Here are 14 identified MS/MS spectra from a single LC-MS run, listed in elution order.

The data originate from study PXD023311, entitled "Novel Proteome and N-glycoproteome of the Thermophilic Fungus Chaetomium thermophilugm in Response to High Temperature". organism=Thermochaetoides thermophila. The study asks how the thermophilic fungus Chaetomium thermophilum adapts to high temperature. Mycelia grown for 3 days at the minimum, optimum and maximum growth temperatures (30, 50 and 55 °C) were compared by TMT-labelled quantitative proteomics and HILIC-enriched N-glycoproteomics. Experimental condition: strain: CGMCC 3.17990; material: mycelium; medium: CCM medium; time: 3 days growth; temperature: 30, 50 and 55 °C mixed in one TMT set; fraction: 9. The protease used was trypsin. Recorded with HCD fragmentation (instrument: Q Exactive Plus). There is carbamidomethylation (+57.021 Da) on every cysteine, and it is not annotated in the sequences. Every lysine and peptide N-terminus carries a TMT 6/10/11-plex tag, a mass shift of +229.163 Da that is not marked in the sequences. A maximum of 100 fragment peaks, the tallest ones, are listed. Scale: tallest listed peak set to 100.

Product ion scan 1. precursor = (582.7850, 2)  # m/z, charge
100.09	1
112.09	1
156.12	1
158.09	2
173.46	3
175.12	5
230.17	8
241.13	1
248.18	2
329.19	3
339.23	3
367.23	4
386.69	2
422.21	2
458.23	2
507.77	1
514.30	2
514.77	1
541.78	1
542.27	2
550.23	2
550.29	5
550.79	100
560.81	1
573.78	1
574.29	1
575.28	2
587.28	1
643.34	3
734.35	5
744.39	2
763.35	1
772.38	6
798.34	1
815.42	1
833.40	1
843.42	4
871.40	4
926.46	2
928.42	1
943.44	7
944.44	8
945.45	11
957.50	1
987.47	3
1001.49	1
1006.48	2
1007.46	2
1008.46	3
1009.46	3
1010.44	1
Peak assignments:
y1: 175.12
y6: 798.34
b1: 367.23
b2: 514.30
b3: 643.34
b4: 772.38
b4++: 386.69
b5: 843.42
b5++: 422.21
y1-NH3: 158.09
y3-CH4SO: 329.19
y4-CH4SO: 458.23
y5-CH4SO: 587.28
y6-CH4SO: 734.35
b6-CH4SO: 926.46
a1: 339.23
a4: 744.39
a5: 815.42
parent-CH4SO++: 550.79
parent-H2O++: 573.78
imm(R-NH3): 112.09
intact tag: 230.17
Candidate sequences:
  HFEEAM(ox)R, probable, 90%
Calculated mass: 1163.5596 Da
Cleavages seen: 6 of 6
From protein: Putative cell division control protein (CTHT_0027280, G0S6Y2)

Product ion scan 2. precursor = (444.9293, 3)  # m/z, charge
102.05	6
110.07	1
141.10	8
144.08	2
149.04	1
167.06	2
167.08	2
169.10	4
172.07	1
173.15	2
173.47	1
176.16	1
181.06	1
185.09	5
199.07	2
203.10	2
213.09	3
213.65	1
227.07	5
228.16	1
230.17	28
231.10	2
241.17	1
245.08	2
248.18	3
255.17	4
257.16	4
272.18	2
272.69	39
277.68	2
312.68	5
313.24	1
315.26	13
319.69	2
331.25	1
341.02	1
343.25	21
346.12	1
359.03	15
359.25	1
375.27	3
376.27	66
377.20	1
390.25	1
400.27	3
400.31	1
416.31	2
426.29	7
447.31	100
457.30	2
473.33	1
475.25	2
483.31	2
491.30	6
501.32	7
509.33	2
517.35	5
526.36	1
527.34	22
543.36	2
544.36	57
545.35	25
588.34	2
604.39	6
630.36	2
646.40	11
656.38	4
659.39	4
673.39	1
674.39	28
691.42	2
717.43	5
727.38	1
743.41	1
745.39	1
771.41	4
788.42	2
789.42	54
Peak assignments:
y1: 376.27
y2: 447.31
y3: 544.36
y3++: 272.69
y4: 659.39
b1: 343.25
b3: 545.35
b4: 674.39
b5: 789.42
y1-NH3: 359.25
b2-H2O: 426.29
b3-H2O: 527.34
b4-H2O: 656.38
b5-H2O: 771.41
a1: 315.26
a2: 416.31
a3: 517.35
a4: 646.40
int(PA-CO): 141.10
int(PA): 169.10
int(DP-CO): 185.09
int(TT): 203.10
int(DP): 213.09
int(ED-H2O): 227.07
int(TE): 231.10
int(ED): 245.08
int(TED): 346.12
imm(E): 102.05
intact tag: 230.17
Candidate sequences:
  ITTEDPAK, secure, 99%
Calculated mass: 1331.7702 Da
Cleavages seen: 6 of 7
From protein: Pyruvate carboxylase (CTHT_0073000, G0SHQ5)

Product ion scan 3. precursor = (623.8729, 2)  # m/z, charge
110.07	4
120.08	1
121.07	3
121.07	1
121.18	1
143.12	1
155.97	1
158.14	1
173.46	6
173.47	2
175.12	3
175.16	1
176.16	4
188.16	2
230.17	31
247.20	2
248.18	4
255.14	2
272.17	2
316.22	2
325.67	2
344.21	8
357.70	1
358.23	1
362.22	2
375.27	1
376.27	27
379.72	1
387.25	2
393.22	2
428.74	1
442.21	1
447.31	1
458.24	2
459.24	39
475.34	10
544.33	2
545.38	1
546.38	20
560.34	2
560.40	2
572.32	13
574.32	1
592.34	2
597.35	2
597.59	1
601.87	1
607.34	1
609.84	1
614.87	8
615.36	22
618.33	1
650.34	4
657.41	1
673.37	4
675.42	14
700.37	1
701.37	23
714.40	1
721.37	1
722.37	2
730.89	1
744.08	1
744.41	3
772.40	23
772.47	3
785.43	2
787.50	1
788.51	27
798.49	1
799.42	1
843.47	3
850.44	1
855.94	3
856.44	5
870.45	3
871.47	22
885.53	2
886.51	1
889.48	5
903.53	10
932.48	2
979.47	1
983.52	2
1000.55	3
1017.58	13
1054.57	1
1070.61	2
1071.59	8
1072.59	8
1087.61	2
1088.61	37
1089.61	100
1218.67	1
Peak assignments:
y1: 376.27
y2: 475.34
y3: 546.38
y4: 675.42
y5: 788.51
y6: 903.53
b1: 344.21
b2: 459.24
b3: 572.32
b4: 701.37
b5: 772.40
b6: 871.47
y4-H2O: 657.41
y6-H2O: 885.53
y6-NH3: 886.51
b2-NH3: 442.21
a1: 316.22
a3: 544.33
a4: 673.37
a5: 744.41
a6: 843.47
parent-H2O++: 614.87
parent-NH3++: 615.36
intact tag: 230.17
Candidate sequences:
  NDLEAVK, secure, 99%
Calculated mass: 1245.7334 Da
Cleavages seen: 6 of 6
From protein: Putative heat shock protein (CTHT_0055270, G0SBY8)

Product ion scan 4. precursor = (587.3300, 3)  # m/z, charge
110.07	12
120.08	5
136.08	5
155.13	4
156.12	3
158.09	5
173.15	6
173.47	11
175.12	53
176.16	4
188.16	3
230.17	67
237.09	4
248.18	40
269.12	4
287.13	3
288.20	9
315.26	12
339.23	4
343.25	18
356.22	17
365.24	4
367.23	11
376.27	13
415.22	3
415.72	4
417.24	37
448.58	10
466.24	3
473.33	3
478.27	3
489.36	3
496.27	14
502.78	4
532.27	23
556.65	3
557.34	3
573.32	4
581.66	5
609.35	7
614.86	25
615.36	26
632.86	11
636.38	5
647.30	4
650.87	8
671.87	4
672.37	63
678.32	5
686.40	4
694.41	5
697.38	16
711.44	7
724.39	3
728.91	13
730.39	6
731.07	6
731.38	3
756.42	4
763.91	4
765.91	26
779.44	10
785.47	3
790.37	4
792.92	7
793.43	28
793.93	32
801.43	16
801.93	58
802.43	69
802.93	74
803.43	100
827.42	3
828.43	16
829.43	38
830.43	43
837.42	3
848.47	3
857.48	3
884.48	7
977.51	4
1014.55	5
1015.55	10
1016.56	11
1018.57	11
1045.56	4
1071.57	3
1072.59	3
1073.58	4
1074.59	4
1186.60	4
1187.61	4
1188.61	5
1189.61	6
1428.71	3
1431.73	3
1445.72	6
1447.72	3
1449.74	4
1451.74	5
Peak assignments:
y1: 175.12
y3: 417.24
y4: 532.27
y5: 647.30
y6++: 502.78
y8++: 632.86
y9++: 697.38
b1: 367.23
b2: 496.27
b3: 609.35
b4: 756.42
b5++: 557.34
b6++: 614.86
b7++: 672.37
b8++: 728.91
b9++: 793.43
y1-NH3: 158.09
y2-NH3: 287.13
a1: 339.23
parent-NH3+++: 581.66
imm(H): 110.07
imm(F): 120.08
intact tag: 230.17
b6++ iso1: 615.36
b9++ iso1: 793.93
Candidate sequences:
  HELFKDDLER, secure, 99%
Calculated mass: 1758.9670 Da
Cleavages seen: 9 of 9
From protein: E3 ubiquitin-protein ligase PEP5 (CTHT_0015500, G0S204)

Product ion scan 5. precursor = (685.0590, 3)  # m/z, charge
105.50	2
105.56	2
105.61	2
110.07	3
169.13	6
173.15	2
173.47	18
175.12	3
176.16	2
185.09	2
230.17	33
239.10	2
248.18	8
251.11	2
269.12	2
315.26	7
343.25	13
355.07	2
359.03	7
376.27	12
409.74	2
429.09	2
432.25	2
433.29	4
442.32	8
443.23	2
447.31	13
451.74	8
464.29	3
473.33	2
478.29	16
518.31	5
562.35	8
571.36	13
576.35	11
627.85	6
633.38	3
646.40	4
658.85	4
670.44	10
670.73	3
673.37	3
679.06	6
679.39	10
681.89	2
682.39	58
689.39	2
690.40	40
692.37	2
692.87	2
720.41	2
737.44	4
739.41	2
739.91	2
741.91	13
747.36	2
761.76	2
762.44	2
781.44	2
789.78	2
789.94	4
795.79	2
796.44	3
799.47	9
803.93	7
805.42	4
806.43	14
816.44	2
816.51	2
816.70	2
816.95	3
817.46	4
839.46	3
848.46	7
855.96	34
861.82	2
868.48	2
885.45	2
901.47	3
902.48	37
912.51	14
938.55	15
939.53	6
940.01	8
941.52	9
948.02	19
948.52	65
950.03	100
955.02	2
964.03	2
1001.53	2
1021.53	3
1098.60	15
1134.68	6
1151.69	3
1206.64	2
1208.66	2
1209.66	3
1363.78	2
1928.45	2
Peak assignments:
y1: 376.27
y2: 447.31
y3: 576.35
y4: 690.40
y5: 805.42
y6: 902.48
y6++: 451.74
y7: 1001.53
y8: 1098.60
y9++: 627.85
y10++: 692.37
y11++: 741.91
y12++: 806.43
y13++: 855.96
b1: 343.25
b2: 442.32
b3: 571.36
b4: 670.44
b5: 799.47
b6++: 478.29
b8: 1151.69
b10: 1363.78
b10++: 682.39
b11++: 739.41
b12++: 803.93
b13++: 839.46
y4-NH3: 673.37
y6-NH3: 885.45
y6-NH3++: 443.23
b6-NH3: 938.55
b7-NH3++: 518.31
b8-NH3: 1134.68
a1: 315.26
parent-H2O+++: 679.06
parent-NH3+++: 679.39
intact tag: 230.17
y10++ iso1: 692.87
b11++ iso1: 739.91
Candidate sequences:
  LVEVERPVPDNEAK, secure, 99%
Calculated mass: 2052.1621 Da
Cleavages seen: 13 of 13
From protein: Uncharacterized protein (CTHT_0043070, G0SAQ0)

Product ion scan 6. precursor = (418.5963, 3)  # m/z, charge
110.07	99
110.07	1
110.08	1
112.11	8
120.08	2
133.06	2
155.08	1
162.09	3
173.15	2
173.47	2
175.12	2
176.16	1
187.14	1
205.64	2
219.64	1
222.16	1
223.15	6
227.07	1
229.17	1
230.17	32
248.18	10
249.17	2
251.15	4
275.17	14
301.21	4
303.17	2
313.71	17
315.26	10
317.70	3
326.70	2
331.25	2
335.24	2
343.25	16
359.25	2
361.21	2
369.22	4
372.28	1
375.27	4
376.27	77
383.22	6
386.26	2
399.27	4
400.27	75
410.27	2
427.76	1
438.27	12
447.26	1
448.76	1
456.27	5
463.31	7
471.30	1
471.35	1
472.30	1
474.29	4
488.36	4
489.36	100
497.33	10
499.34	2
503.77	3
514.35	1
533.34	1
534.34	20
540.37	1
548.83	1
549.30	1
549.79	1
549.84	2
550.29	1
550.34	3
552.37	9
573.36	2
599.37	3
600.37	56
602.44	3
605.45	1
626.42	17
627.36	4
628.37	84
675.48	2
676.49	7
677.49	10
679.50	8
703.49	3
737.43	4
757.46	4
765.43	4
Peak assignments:
y1: 376.27
y2: 489.36
y3: 626.42
y3++: 313.71
y4: 757.46
y5++: 427.76
y6++: 456.27
b1: 343.25
b2: 400.27
b3: 497.33
b4: 628.37
b5: 765.43
b5++: 383.22
y1-NH3: 359.25
y2-H2O: 471.35
a1: 315.26
a2: 372.28
a4: 600.37
a5: 737.43
int(GP): 155.08
int(HL-CO): 223.15
int(HL): 251.15
imm(H): 110.07
intact tag: 230.17
Candidate sequences:
  IGPMHLK, secure, 99%
Calculated mass: 1252.7731 Da
Cleavages seen: 6 of 6
From protein: HTH APSES-type domain-containing protein (CTHT_0051480, G0SDE3)

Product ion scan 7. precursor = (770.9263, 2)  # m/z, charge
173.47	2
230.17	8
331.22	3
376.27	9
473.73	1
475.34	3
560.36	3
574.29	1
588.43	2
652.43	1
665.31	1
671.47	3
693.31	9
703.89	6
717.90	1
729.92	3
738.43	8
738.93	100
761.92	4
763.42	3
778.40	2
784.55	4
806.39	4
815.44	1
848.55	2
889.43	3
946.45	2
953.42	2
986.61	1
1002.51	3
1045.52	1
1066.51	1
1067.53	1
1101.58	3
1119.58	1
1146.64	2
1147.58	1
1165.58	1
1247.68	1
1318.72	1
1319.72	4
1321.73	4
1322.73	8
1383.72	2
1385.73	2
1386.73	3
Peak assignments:
y1: 376.27
y2: 475.34
y3: 588.43
y5: 848.55
b1: 331.22
b4: 693.31
b5: 806.39
b6: 953.42
b7: 1066.51
b8: 1165.58
y4-CH4SO: 671.47
y5-CH4SO: 784.55
y7-CH4SO: 986.61
y8-CH4SO: 1146.64
b6-CH4SO: 889.43
b7-CH4SO: 1002.51
b8-CH4SO: 1101.58
a4: 665.31
a5: 778.40
parent-CH4SO++: 738.93
parent-H2O++: 761.92
intact tag: 230.17
Candidate sequences:
  TCSDLM(ox)LVK, secure, 99%
Calculated mass: 1539.8406 Da
Cleavages seen: 6 of 8
From protein: UTP--glucose-1-phosphate uridylyltransferase (CTHT_0053750, G0SBJ0)

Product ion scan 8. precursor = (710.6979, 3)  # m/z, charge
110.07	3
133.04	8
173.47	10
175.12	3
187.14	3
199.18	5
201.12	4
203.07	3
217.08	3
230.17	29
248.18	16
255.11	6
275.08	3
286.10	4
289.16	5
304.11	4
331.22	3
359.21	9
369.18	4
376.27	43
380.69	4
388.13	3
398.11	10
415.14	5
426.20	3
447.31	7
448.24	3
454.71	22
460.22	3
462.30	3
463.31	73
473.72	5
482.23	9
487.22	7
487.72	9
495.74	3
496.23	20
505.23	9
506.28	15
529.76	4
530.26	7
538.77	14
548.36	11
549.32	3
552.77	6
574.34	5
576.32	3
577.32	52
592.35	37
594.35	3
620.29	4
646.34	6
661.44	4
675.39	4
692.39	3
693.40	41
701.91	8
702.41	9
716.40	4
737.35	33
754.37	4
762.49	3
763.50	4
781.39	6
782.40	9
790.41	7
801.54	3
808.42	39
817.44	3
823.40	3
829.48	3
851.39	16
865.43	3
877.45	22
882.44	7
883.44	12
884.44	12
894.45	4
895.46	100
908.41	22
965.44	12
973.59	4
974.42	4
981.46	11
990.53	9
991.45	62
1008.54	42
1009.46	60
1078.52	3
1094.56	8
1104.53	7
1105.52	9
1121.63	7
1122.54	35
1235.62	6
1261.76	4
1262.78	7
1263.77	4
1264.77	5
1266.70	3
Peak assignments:
y1: 376.27
y2: 463.31
y3: 592.35
y4: 693.40
y5: 808.42
y6: 895.46
y7: 1008.54
y8: 1121.63
b1: 359.21
b2: 506.28
b3: 577.32
b4: 737.35
b5: 851.39
b6: 908.41
b7: 1009.46
b8: 1122.54
b9: 1235.62
y3-H2O: 574.34
y4-H2O: 675.39
y5-H2O: 790.41
y6-H2O: 877.45
y7-H2O: 990.53
b7-H2O: 991.45
b8-H2O: 1104.53
b8-NH3: 1105.52
a1: 331.22
a3: 549.32
a5: 823.40
a7: 981.46
int(IS): 201.12
int(SD): 203.07
int(DT): 217.08
int(CN): 275.08
int(SDT-H2O): 286.10
int(SDT): 304.11
imm(C(cam)): 133.04
intact tag: 230.17
Candidate sequences:
  EFACNGTIISDTESK, secure, 99%
Calculated mass: 2129.0716 Da
Cleavages seen: 14 of 14
From protein: SUI1 domain-containing protein (CTHT_0011990, G0S115)

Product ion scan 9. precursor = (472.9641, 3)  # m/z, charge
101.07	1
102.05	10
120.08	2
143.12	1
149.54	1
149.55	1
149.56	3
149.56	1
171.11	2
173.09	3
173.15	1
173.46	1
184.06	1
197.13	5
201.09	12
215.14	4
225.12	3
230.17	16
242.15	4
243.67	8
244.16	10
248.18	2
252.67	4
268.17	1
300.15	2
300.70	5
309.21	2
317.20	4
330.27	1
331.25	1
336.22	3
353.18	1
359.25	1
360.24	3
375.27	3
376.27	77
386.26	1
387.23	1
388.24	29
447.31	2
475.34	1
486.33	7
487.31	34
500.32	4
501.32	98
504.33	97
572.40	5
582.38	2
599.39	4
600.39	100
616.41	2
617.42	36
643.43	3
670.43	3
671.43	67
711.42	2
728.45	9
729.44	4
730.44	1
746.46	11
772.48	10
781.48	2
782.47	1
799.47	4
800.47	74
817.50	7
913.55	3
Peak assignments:
y1: 376.27
y2: 504.33
y2++: 252.67
y3: 617.42
y3++: 309.21
y4: 746.46
y5: 817.50
b1: 317.20
b2: 388.24
b3: 501.32
b4: 600.39
b5: 671.43
b6: 800.47
b7: 913.55
y1-NH3: 359.25
y2-H2O: 486.33
y2-NH3: 487.31
y2-NH3++: 244.16
y3-NH3++: 300.70
y4-H2O: 728.45
b4-H2O: 582.38
a2: 360.24
a4: 572.40
a5: 643.43
a6: 772.48
int(VA-CO): 143.12
int(VA): 171.11
int(AE-CO): 173.09
int(AE): 201.09
int(LQ): 242.15
int(VAE): 300.15
imm(Q): 101.07
imm(E): 102.05
intact tag: 230.17
Candidate sequences:
  SAIVAELQK, secure, 99%
Calculated mass: 1415.8754 Da
Cleavages seen: 8 of 8
From protein: ATP synthase subunit 5, mitochondrial (CTHT_0005850, G0RY90)

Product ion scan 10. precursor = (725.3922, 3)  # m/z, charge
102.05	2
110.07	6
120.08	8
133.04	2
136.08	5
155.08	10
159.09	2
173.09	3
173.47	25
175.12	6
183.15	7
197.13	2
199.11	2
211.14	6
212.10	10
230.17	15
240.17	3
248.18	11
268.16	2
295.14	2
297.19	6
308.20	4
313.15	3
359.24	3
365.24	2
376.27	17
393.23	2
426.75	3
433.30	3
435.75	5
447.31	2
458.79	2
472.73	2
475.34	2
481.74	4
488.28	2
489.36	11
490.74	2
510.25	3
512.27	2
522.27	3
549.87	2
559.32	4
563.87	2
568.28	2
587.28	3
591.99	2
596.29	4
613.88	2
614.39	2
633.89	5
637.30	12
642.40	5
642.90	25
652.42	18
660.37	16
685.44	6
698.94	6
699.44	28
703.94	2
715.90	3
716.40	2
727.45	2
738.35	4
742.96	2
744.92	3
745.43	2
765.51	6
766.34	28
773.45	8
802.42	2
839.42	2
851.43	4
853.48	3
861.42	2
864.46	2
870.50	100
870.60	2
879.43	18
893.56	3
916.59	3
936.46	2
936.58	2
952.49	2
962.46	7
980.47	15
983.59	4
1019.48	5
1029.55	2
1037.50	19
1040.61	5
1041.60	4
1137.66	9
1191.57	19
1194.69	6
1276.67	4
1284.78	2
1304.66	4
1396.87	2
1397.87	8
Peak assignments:
y1: 175.12
y3: 359.24
y4: 488.28
y5: 559.32
y6: 660.37
y7: 773.45
y8: 870.50
y8++: 435.75
y9: 983.59
y10: 1040.61
y11: 1137.66
y12: 1194.69
b1: 393.23
b2: 522.27
b3: 637.30
b4: 766.34
b5: 879.43
b6: 980.47
b7: 1037.50
b9: 1191.57
b10: 1304.66
y8-NH3: 853.48
y8-H2O++: 426.75
b5-H2O: 861.42
b6-H2O: 962.46
b7-H2O: 1019.48
a1: 365.24
a4: 738.35
a5: 851.43
a6: 952.49
a10: 1276.67
int(GP): 155.08
int(TA): 173.09
int(LP-CO): 183.15
int(LP): 211.14
int(GPG): 212.10
int(PGL): 268.16
int(TGPG): 313.15
int(PLTAE): 512.27
imm(E): 102.05
imm(Y): 136.08
intact tag: 230.17
Candidate sequences:
  YEDELTGPGLPLTAEALR, probable, 90%
Calculated mass: 2173.1470 Da
Cleavages seen: 16 of 17
From protein: Uncharacterized protein (CTHT_0068150, G0SGZ9)

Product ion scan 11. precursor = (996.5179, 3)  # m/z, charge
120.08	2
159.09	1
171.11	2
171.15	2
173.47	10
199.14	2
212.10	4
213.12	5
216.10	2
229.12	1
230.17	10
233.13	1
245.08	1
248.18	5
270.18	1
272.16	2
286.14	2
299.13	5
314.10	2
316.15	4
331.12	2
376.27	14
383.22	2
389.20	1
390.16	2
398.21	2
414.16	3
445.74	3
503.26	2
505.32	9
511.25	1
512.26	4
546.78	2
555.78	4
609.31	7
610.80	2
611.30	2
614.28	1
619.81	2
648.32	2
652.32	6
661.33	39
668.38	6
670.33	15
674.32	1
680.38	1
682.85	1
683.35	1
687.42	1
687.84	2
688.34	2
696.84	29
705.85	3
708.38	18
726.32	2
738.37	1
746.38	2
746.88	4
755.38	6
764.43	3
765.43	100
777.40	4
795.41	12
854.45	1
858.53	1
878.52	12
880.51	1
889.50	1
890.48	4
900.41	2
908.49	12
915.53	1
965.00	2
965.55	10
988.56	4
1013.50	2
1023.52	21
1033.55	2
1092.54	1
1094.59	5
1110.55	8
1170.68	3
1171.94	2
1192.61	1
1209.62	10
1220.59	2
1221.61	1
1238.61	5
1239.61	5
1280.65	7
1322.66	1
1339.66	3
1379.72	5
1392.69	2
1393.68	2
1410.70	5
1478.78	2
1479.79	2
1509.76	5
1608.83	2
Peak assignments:
y1: 376.27
y2: 505.32
y3: 668.38
y4: 765.43
y4++: 383.22
y5: 878.52
y6: 965.55
y7: 1094.59
y8: 1209.62
y9: 1280.65
y10: 1379.72
b3: 609.31
b4: 708.38
b5: 795.41
b6: 908.49
b7: 1023.52
b8: 1110.55
b9: 1238.61
b10: 1339.66
b11: 1410.70
b12: 1509.76
b13: 1608.83
b5-H2O: 777.40
b6-H2O: 890.48
b8-H2O: 1092.54
b9-H2O: 1220.59
b11-H2O: 1392.69
b11-NH3: 1393.68
a4: 680.38
int(AV): 171.11
int(VV-CO): 171.15
int(VV): 199.14
int(SQ): 216.10
int(EV): 229.12
int(DE): 245.08
int(AVV): 270.18
int(TAV): 272.16
int(VAD): 286.14
int(EVS): 316.15
int(DSQ): 331.12
int(PYE): 390.16
intact tag: 230.17
b9 iso1: 1239.61
Candidate sequences:
  SYEVSLDSQTAVVVADESLPYEK, secure, 99%
Calculated mass: 2986.5429 Da
Cleavages seen: 20 of 22
From protein: Putative homeostasis protein (CTHT_0001810, G0RZ60)

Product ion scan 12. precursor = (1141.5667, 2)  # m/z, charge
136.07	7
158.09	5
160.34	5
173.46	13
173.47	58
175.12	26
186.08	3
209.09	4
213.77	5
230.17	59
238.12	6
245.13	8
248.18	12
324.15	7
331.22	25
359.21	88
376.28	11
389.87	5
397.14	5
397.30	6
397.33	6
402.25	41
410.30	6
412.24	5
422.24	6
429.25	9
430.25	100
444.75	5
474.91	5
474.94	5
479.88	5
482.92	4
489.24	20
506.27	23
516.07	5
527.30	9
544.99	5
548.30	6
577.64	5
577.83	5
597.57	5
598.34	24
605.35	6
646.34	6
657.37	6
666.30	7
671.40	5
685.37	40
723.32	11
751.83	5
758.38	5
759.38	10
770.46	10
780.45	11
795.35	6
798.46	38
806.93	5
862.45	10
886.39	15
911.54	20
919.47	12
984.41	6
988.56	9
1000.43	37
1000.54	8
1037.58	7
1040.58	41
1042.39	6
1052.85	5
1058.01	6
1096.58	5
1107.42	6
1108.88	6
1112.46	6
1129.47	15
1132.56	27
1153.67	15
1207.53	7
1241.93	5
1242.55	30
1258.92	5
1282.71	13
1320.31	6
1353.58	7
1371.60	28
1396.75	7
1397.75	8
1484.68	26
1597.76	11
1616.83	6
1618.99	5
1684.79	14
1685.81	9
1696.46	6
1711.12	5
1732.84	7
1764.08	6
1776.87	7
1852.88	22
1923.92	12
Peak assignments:
y1: 175.12
y4: 506.27
y5: 666.30
y6: 723.32
y7: 886.39
y8: 1000.43
y9: 1129.47
y10: 1242.55
y11: 1371.60
y12: 1484.68
y13: 1597.76
y14: 1684.79
y16: 1852.88
y17: 1923.92
b1: 359.21
b2: 430.25
b3: 527.30
b4: 598.34
b5: 685.37
b6: 798.46
b7: 911.54
b8: 1040.58
b9: 1153.67
b10: 1282.71
b11: 1396.75
b13: 1616.83
b14: 1776.87
y1-NH3: 158.09
y2-NH3: 245.13
y4-NH3: 489.24
y9-NH3: 1112.46
y11-H2O: 1353.58
b2-H2O: 412.24
b6-H2O: 780.45
a1: 331.22
a2: 402.25
a5: 657.37
a6: 770.46
parent-H2O++: 1132.56
imm(Y): 136.07
intact tag: 230.17
b11 iso1: 1397.75
Candidate sequences:
  EAPASIIELENYGCPFSR, secure, 99%
Calculated mass: 2281.1252 Da
Cleavages seen: 15 of 17
From protein: Succinate dehydrogenase [ubiquinone] flavoprotein subunit, mitochondrial (CTHT_0057970, G0SCP6)

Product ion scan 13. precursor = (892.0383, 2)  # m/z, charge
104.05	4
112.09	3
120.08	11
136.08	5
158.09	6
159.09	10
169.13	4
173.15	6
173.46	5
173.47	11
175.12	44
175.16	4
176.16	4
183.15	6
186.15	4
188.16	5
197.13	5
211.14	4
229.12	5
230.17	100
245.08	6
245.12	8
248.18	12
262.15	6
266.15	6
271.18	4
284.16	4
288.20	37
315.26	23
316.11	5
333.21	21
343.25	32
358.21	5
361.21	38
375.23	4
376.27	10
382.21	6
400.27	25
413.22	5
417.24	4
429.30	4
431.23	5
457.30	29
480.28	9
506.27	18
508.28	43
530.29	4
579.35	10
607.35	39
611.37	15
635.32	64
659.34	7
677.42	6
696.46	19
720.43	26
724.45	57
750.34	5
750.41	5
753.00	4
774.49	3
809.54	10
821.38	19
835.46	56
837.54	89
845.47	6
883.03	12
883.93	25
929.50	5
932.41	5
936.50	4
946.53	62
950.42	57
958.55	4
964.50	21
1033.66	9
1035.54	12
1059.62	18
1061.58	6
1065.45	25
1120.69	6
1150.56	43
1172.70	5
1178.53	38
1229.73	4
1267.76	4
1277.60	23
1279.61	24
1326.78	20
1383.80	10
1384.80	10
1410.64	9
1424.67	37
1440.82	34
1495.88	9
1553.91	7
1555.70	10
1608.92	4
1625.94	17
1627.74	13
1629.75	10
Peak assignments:
y1: 175.12
y2: 288.20
y3: 417.24
y6: 750.41
y8: 946.53
y9: 1059.62
y10: 1172.70
y11: 1229.73
y12: 1326.78
y13: 1383.80
y14: 1440.82
b1: 343.25
b2: 400.27
b3: 457.30
b5: 611.37
b6: 724.45
b7: 837.54
b9: 1033.66
b10: 1120.69
b11: 1267.76
b13: 1495.88
y1-NH3: 158.09
y2-NH3: 271.18
y8-NH3: 929.50
a1: 315.26
a3: 429.30
a6: 696.46
a7: 809.54
parent-H2O++: 883.03
int(PVS-H2O): 266.15
int(PVS): 284.16
int(PVSF): 431.23
int(PVSFV): 530.29
int(PVSFVE): 659.34
imm(R-NH3): 112.09
imm(F): 120.08
intact tag: 230.17
y13 iso1: 1384.80
Candidate sequences:
  LGGPGLIPVSFVEIR, secure, 99%
Calculated mass: 1782.0606 Da
Cleavages seen: 13 of 14
From protein: Putative phosphoinositide binding protein (CTHT_0036770, G0S7L6)

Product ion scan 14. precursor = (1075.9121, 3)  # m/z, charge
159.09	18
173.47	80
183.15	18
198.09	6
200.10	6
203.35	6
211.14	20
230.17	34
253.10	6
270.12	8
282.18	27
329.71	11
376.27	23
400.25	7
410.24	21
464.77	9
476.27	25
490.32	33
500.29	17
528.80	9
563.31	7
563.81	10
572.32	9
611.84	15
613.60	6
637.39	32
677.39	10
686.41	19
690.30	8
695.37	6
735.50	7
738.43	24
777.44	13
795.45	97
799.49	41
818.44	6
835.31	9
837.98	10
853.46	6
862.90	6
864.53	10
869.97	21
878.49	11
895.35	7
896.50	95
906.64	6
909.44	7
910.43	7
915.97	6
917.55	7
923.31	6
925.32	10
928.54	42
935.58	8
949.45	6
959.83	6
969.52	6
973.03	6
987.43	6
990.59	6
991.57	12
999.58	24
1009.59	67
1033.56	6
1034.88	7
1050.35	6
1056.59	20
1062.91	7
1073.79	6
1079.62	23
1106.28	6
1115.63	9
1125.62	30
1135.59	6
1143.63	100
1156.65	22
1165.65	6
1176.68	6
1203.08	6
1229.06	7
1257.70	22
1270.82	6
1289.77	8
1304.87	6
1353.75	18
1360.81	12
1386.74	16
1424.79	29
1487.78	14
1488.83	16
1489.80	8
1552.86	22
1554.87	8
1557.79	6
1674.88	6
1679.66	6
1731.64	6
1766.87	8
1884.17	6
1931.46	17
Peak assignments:
y1: 376.27
y2: 490.32
y3: 637.39
y4: 738.43
y5: 795.45
y6: 896.50
y7: 1009.59
y8: 1156.65
y9: 1257.70
y10: 1386.74
y11: 1487.78
b2: 476.27
b4: 686.41
b5: 799.49
b6: 928.54
b7: 999.58
b8: 1056.59
b9: 1143.63
b11: 1353.75
b12: 1424.79
b13: 1552.86
y5-H2O: 777.44
y6-H2O: 878.49
y7-H2O: 991.57
b5-CH4SO: 735.50
b6-CH4SO: 864.53
b9-CH4SO: 1079.62
b9-H2O: 1125.62
b10-CH4SO: 1176.68
b12-CH4SO: 1360.81
a9: 1115.63
int(PL-CO): 183.15
int(AQ): 200.10
int(PL): 211.14
int(PLA): 282.18
int(PLAQ): 410.24
imm(W): 159.09
intact tag: 230.17
Candidate sequences:
  VM(ox)PLIEAGSPLAQWTETFLTGTFNK, secure, 99%
Calculated mass: 3224.7197 Da
Cleavages seen: 21 of 24
From protein: Inosine/uridine-preferring nucleoside hydrolase domain-containing protein (CTHT_0060110, G0SEY2)